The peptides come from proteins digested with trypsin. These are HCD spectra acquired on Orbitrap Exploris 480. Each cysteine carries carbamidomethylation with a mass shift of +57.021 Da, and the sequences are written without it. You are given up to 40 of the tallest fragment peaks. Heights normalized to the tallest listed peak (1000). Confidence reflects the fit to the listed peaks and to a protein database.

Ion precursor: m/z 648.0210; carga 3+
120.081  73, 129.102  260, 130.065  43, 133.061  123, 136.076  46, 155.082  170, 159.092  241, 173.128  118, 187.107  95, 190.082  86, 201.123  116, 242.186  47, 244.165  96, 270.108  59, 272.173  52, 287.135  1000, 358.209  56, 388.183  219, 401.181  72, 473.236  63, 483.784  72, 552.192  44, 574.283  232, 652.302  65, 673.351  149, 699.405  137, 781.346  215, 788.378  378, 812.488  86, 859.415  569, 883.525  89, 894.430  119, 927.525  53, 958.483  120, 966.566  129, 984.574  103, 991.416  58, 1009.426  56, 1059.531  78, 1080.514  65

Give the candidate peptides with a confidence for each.
1. LKEGTGILATVADVTDNPK: 0.99

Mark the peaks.
* 129.102 = y1-H2O
* 173.128 = internal TV-CO
* 201.123 = internal TV
* 242.186 = b2
* 244.165 = y2
* 358.209 = y3
* 473.236 = y4
* 483.784 = b10-H2O^2
* 574.283 = y5
* 673.351 = y6
* 699.405 = b7
* 788.378 = y7
* 812.488 = b8
* 859.415 = y8
* 883.525 = b9
* 958.483 = y9
* 966.566 = b10-H2O
* 984.574 = b10
* 1059.531 = y10
Another precursor seems to contribute: DVWIEAYNER, 2+, precursor 647.81. Ions: b3 401.181, y5 652.302, y6 781.346, y7 894.430, y8 1080.514